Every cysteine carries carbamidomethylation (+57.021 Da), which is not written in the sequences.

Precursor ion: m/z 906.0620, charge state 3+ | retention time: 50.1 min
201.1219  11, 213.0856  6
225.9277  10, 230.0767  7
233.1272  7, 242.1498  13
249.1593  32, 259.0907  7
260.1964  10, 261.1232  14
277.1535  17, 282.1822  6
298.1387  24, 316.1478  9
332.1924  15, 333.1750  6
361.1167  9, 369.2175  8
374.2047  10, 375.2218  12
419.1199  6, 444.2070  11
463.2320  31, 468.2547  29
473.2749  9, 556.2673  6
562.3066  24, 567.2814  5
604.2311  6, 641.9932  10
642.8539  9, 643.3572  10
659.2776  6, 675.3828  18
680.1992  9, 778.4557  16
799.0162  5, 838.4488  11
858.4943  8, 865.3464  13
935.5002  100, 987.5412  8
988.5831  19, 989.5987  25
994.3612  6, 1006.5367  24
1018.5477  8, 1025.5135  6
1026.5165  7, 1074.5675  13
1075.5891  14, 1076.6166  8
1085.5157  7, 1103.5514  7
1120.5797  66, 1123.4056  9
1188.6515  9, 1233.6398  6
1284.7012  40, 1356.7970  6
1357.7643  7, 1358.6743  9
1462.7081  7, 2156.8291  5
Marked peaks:
m/z 332.1924: y(3) +GQK
m/z 463.2320: y(4) +M
m/z 562.3066: y(5) +V
m/z 675.3828: y(6) +L
m/z 838.4488: y(7) +Y
m/z 935.5002: y(8) +P
m/z 468.2547: y(8)++
m/z 1006.5367: y(9) +A
m/z 1120.5797: y(10) +N
m/z 316.1478: b(3) +DSL
m/z 444.2070: b(4) +Q
m/z 604.2311: b(5) +C
m/z 994.3612: b(8) +TCE
m/z 1123.4056: b(9) +E
m/z 1103.5514: y(10)-NH3
m/z 298.1387: b(3)-H2O
m/z 201.1219: SL internal
m/z 230.0767: ND internal
m/z 233.1272: PY-CO internal
m/z 242.1498: LQ internal
m/z 249.1593: YL-CO internal
m/z 259.0907: EE internal
m/z 261.1232: PY internal
m/z 277.1535: YL internal
m/z 361.1167: MND internal
m/z 374.2047: PYL internal
m/z 419.1199: CEE internal
m/z 473.2749: PYLV internal
Putative peptide: DSLQCTCEEMNDINAPYLVMGQK
How sure: almost certain, 99%
Chemical formula: C111H178N30O41S4
Error: -0.3 ppm
Intensity explained: 60%
Neutral mass: 2715.164 Da

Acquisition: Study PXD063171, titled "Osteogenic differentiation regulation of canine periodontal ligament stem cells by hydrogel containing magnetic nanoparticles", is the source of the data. Organism of origin: Canis lupus lupus. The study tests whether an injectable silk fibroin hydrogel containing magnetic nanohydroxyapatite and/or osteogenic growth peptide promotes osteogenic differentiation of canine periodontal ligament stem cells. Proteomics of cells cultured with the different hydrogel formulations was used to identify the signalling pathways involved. Experimental condition: material: periodontal ligament stem cells. The proteins underwent trypsin digestion. Spectra were acquired on Q Exactive.